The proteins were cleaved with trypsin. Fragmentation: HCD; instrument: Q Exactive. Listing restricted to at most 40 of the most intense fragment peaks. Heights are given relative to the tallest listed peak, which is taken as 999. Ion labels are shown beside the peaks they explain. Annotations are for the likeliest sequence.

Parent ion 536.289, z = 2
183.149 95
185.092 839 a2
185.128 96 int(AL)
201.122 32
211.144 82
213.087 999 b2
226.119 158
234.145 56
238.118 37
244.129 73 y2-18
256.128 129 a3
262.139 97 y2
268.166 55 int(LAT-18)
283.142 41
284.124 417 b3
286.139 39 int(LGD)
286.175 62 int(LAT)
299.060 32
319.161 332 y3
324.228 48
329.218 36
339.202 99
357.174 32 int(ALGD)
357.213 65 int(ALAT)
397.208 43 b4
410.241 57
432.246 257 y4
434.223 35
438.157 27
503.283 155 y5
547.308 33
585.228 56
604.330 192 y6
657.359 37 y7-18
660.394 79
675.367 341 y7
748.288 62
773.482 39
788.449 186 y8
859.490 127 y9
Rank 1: [Delta:H(2)C(2)]-DAALATALGDK
Certainty: 0.85
Protein match: Lamin-B1 (LMNB1, P20700)
Species: Homo sapiens
Residues the ladder does not order: D1-A2, D10-K11